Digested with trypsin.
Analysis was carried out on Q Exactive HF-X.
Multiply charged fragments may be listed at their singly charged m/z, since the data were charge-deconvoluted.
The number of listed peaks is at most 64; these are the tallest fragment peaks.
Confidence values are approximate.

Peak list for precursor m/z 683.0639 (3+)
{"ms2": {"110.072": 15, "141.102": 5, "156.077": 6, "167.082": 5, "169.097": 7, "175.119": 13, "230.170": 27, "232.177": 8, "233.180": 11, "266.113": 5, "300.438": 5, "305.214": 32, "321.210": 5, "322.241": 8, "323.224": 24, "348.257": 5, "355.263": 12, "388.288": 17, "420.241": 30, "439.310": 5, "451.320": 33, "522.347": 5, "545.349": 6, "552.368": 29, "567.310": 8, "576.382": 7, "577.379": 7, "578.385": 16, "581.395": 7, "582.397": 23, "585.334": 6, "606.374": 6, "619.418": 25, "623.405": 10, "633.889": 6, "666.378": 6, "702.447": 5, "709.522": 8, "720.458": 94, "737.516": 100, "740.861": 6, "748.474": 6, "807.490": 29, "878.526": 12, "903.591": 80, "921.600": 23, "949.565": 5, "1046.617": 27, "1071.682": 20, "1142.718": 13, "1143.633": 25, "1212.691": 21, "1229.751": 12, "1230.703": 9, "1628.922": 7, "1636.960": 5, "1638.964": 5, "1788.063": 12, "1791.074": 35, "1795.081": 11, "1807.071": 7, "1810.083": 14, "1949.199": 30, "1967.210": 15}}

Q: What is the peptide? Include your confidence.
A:
  [TMTpro]-K[TMTpro]PS[Phospho]PAASPATK[TMTpro] (very strong, 99%)

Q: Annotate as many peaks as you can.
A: 141.102 internal PA-CO, 169.097 internal PA, 305.214 cleaved tag, 451.320 y1, 552.368 y2, 585.334 b5²⁺, 606.374 y3-NH3, 623.405 y3, 702.447 y4-H2O, 709.522 a1, 720.458 y4, 737.516 b1, 807.490 y5, 878.526 y6, 903.591 b3-H3PO4, 949.565 y7, 1046.617 y8, 1071.682 b5-H3PO4, 1142.718 b6-H3PO4, 1212.691 y10-H3PO4, 1229.751 b7-H3PO4

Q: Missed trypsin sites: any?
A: No.

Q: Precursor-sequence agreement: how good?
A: Against the calculated m/z of 683.0638, the error is +0.1 ppm.

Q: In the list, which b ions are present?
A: b1 and b5.